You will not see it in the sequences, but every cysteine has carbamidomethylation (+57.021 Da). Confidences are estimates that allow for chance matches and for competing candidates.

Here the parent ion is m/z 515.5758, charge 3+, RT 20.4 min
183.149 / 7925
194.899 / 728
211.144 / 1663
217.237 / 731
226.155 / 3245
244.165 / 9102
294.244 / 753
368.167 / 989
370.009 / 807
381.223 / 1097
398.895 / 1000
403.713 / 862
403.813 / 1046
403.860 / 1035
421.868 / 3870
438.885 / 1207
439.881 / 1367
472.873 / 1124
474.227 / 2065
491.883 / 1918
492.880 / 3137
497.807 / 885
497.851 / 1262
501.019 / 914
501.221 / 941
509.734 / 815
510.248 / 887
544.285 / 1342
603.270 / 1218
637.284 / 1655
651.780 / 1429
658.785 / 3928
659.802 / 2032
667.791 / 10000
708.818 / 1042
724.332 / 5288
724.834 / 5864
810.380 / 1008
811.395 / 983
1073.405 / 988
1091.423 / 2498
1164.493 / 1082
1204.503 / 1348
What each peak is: [(183.149, "a2"), (211.144, "b2"), (226.155, "y2-H2O"), (244.165, "y2"), (368.167, "b6++"), (381.223, "y3"), (474.227, "y7++"), (501.221, "b8++"), (544.285, "y4"), (603.270, "y9++"), (658.785, "y10-H2O++"), (667.791, "y10++"), (724.332, "y11++"), (724.834, "y11++ M+1"), (1164.493, "b9")]
Leading candidate: PIEEEHEHYHPK, 0.99
PTMs: none
Molecular formula: C69H97N19O22
Precursor error: +0.0 ppm
Explained intensity: 60%
Precursor neutral mass: 1543.706 Da

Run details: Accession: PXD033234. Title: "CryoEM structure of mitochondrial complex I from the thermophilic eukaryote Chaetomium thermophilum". The sample material stems from Thermochaetoides thermophila. Sample conditions: material: purified mitochondrial complex I. Cleaved with trypsin. Setup: Orbitrap Fusion Lumos, HCD.